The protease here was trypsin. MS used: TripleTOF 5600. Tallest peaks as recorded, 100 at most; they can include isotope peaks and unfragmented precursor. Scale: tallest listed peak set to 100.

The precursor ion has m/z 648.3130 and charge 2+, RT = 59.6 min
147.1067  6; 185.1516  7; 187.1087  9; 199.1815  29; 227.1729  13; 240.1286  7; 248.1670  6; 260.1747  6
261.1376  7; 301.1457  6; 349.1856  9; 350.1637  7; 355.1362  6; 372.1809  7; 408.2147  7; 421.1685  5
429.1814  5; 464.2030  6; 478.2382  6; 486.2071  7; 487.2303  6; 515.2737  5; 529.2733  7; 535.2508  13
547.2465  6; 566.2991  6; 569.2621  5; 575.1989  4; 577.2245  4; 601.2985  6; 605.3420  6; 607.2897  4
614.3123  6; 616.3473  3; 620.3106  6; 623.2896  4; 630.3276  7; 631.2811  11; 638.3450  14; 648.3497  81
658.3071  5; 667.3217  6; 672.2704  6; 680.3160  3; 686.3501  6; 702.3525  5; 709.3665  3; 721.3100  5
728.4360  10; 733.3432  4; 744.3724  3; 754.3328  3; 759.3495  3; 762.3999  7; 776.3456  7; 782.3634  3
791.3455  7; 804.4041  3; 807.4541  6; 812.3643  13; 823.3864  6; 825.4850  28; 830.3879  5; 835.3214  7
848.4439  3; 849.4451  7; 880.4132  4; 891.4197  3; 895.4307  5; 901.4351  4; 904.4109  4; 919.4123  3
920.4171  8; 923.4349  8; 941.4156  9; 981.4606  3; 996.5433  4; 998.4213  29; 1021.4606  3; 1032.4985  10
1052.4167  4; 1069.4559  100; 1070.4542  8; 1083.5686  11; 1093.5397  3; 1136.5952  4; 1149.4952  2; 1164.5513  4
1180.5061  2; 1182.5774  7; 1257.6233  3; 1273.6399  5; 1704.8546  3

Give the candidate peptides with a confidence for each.
IIAGEYNGEMAK
Reliability: probable, 90%

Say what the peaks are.
199.18: a2; 227.17: b2; 349.19: y3; 421.17: internal-AGEY; 478.24: y4; 535.25: y5; 631.28: y6-H2O; 812.36: y7; 941.42: y8; 998.42: y9; 1052.42: y10-NH3; 1069.46: y10; 1070.45: y10 iso1; 1164.55: y11-H2O